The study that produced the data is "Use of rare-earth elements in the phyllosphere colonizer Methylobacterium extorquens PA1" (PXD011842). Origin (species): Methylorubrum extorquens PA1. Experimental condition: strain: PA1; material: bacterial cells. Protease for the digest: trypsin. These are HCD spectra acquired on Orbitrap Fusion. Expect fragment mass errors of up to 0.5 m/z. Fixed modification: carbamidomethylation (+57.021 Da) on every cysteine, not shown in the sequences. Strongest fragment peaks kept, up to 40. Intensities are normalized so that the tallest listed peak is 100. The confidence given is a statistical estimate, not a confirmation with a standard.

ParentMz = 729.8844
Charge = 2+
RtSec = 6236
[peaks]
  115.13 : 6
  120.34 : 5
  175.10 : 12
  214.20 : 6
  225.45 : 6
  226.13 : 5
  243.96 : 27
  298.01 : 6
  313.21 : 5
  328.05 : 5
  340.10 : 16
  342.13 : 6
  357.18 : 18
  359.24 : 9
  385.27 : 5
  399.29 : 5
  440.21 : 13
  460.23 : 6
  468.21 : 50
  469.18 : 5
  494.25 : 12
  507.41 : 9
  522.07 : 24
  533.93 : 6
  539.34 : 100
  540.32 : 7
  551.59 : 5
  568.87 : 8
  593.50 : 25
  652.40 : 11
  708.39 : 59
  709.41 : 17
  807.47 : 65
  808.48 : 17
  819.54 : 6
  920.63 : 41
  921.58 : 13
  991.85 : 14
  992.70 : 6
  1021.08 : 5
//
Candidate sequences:
* [Gln->pyro-Glu]-QIDQALVDAYLAR: high, 99%
Formula: C65H103N17O21; Theoretical neutral mass: 1457.7514 Da; Error: +1.9 ppm; Backbone bonds with an ion: 8 of 12; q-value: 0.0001; Observed mass: 1457.754 Da
Fragment ions: y1+ (175.10); y3+ (359.24); y5+ (593.50); y6+ (708.39); y7+ (807.47); y8+ (920.63); y9+ (991.85); b3+ (340.10); b4+ (468.21); b5+ (539.34); b6+ (652.40); y3-NH3+ (342.13); a4+ (440.21); b5-NH3+ or y4+ (522.07); b4+ M+1 (469.18); b5+ M+1 (540.32); y6+ M+1 (709.41); y7+ M+1 (808.48); y8+ M+1 (921.58); y9+ M+1 (992.70)